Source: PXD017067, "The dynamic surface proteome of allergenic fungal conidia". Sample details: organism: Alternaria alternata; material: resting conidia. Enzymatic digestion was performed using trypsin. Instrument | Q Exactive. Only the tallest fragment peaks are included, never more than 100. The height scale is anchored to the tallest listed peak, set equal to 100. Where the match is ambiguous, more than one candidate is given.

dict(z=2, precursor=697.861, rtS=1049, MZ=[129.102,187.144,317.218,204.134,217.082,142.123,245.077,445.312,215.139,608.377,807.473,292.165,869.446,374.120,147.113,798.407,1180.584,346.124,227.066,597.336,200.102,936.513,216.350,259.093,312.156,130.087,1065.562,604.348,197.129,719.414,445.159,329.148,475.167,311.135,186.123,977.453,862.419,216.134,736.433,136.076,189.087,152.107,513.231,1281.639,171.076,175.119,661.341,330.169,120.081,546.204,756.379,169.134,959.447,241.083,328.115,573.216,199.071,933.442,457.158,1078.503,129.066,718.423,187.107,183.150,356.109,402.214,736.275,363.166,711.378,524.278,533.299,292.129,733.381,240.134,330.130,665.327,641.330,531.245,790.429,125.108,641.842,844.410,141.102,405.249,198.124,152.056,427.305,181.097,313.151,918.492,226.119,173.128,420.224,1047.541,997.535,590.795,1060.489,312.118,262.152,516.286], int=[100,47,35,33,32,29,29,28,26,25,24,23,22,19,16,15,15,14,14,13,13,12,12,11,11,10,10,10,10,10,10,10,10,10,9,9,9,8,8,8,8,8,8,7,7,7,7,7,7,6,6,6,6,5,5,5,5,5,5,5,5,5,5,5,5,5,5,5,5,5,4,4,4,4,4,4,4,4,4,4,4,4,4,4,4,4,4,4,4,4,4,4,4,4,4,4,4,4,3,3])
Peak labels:
147.113  y1
204.134  y2
317.218  y3
445.312  y4
608.377  y5
736.433  y6
807.473  y7
936.513  y8
1065.562  y9
1180.584  y10
590.795  y10²⁺
1281.639  y11
215.139  b2
330.169  b3
1078.503  b9
129.102  y1-H2O
130.087  y1-NH3
186.123  y2-H2O
187.107  y2-NH3
427.305  y4-H2O
719.414  y6-NH3
1047.541  y9-H2O
524.278  y9-H2O²⁺
197.129  b2-H2O
312.156  b3-H2O
1060.489  b9-H2O
531.245  b9-NH3²⁺
187.144  a2
311.135  internal EAQ-H2O
312.118  internal EEA-H2O
328.115  internal TDE-H2O
329.148  internal EAQ
330.130  internal EEA
346.124  internal TDE
356.109  internal DEE-H2O
363.166  internal AQY
374.120  internal DEE
405.249  internal YKL
420.224  internal QYK
445.159  internal DEEA
475.167  internal TDEE
136.076  imm Y
Candidate sequences:
#1 ITDEEAQYKLGK (almost certain, 99%)
Formula: C61H99N15O22
Calculated mass: 1393.7089 Da
Matched intensity: 56%
Backbone bonds with an ion: 11 of 11
Order not fixed by the main ion series: none